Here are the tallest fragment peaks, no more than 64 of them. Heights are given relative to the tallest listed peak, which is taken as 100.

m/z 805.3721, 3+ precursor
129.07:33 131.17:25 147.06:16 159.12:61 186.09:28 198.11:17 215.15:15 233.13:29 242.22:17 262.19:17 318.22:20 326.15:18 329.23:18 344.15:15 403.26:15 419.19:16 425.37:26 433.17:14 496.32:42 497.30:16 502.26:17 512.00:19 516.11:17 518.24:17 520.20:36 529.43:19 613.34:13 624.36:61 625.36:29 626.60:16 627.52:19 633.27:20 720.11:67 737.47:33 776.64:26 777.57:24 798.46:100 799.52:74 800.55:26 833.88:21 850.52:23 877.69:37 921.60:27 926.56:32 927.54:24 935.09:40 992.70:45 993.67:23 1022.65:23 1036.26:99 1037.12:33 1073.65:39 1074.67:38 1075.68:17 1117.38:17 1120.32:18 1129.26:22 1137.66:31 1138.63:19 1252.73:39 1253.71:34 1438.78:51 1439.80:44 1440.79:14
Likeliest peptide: GTGQSDDSDIWDDTALIKAYDK
Chance of being right: 99%
Elemental formula: C103H156N26O41
Share of listed intensity explained: 55%
Backbone bonds with an ion: 18 of 21
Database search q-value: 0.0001
Taxon: Homo sapiens
Neutral mass: 2413.094 Da
Order not fixed by the main ion series: G1-Q4
Fragment ions:
- 129.07: y1-H2O
- 131.17: a2
- 147.06: y1
- 198.11: b3-H2O
- 262.19: y2
- 326.15: b4-H2O
- 344.15: b4
- 403.26: a5
- 425.37: y3
- 496.32: y4
- 497.30: y4+i
- 512.00: y9²⁺ or y13-H2O³⁺
- 518.24: a6 or y13³⁺
- 624.36: y5
- 625.36: y5+i
- 633.27: a7
- 720.11: y12²⁺
- 737.47: y6
- 776.64: y13²⁺
- 833.88: y14²⁺
- 850.52: y7
- 877.69: y15²⁺
- 921.60: y8
- 935.09: y16²⁺
- 992.70: y17²⁺
- 1022.65: y9
- 1036.26: y18²⁺
- 1137.66: y10
- 1138.63: y10+i
- 1252.73: y11
- 1253.71: y11+i
- 1438.78: y12
- 1439.80: y12+i

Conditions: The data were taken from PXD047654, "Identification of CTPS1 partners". The biological source of the sample is Homo sapiens. Experimental condition: strain: HEK293T; material: cells; extract: GFP-Trap immunoprecipitate, on-bead tryptic digest. The digesting enzyme was trypsin. The fragmentation method was HCD, and the measurements were made on Orbitrap Fusion. MS2 resolution: low (0.5 m/z tolerance).